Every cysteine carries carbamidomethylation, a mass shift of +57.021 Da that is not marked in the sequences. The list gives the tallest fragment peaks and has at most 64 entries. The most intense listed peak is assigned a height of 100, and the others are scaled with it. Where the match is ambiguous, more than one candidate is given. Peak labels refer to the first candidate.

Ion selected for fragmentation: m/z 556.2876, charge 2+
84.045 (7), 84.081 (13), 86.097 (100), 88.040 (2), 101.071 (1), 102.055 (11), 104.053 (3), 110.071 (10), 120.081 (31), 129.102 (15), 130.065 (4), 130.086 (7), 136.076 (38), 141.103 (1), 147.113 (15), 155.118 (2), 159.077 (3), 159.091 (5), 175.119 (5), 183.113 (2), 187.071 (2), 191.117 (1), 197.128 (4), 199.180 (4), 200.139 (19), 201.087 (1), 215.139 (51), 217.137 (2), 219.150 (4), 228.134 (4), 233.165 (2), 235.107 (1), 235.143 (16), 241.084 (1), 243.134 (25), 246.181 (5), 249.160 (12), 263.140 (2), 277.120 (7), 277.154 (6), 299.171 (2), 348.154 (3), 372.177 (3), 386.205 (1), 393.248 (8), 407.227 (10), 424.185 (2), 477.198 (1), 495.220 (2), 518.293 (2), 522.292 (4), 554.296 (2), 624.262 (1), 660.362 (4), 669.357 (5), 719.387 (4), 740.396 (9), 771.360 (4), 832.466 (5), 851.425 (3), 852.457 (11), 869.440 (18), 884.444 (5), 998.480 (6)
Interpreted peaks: 147.113 [y1 +K], 246.181 [y2 +V], 393.248 [y3 +F], 522.292 [y4 +E], 669.357 [y5 +F], 740.396 [y6 +A], 869.440 [y7 +E], 998.480 [y8 +E], 243.134 [b2 +LE], 372.177 [b3 +E], 129.102 [y1-H2O], 130.086 [y1-NH3], 851.425 [y7-H2O], 215.139 [a2], 201.087 [internal EA], 277.120 [internal FE], 348.154 [internal EAF], 424.185 [internal FEF], 477.198 [internal EEAF], 495.220 [internal AFEF], 84.045 [imm E-H2O], 84.081 [imm K-NH3], 86.097 [imm L/I], 102.055 [imm E], 120.081 [imm F]
Likeliest peptide: LEEAFEFVK
Assignment confidence: very strong
Modified residues: none | Formula: C53H78N10O16 | Calculated monoisotopic mass: 1110.5597 Da | Mass error: +0.8 ppm | Matched intensity: 63% | Bonds covered: 8 of 8 | From protein: Dual specificity protein phosphatase 4 (DUSP4, Q13115) | Observed mass: 1110.561 Da | Order taken from the database: none

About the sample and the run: The specimen is from Homo sapiens. Conditions of this sample: strain: LoVo. Enzymatic digestion was performed using trypsin. The fragments were produced by HCD.